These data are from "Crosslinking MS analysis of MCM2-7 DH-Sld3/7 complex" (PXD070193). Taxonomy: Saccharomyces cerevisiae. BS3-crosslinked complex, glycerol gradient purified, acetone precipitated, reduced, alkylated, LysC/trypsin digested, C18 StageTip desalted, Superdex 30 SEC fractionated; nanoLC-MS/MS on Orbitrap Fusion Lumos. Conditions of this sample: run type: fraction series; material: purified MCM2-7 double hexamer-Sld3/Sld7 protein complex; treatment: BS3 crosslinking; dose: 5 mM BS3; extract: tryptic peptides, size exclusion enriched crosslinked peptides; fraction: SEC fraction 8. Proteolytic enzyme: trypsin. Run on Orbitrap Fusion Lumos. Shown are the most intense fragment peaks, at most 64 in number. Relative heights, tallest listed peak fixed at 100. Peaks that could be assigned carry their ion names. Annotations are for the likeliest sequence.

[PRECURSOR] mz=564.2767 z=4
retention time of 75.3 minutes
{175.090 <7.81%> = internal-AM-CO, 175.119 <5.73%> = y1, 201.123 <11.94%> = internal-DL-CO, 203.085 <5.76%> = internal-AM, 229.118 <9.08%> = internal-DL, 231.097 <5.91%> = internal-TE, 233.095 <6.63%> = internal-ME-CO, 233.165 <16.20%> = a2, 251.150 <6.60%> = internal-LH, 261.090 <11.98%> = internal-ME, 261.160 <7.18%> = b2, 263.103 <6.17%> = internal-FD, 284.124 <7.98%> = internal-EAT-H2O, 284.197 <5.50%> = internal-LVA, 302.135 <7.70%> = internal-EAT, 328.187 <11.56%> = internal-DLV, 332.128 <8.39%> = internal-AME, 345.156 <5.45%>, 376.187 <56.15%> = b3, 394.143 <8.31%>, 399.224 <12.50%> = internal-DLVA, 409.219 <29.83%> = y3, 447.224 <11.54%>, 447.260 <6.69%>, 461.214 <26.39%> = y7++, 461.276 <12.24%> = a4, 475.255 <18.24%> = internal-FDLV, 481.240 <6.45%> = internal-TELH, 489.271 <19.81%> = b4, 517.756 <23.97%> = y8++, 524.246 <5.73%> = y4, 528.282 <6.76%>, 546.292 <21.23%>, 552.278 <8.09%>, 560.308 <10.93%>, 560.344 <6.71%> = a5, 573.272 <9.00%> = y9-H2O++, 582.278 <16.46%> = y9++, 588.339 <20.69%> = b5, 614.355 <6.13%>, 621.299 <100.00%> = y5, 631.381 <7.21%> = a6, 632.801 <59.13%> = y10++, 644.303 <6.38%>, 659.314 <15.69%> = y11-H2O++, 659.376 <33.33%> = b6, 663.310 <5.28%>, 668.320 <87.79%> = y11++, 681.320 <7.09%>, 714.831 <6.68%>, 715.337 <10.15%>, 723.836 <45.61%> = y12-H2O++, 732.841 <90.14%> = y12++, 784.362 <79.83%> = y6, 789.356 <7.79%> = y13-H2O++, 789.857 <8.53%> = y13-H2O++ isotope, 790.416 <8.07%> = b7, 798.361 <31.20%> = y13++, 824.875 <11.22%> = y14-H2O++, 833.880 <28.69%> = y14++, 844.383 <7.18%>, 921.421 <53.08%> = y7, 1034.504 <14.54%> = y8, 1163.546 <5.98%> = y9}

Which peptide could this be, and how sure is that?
{"IFDLVAMEATELHYPDYAR": 0.99}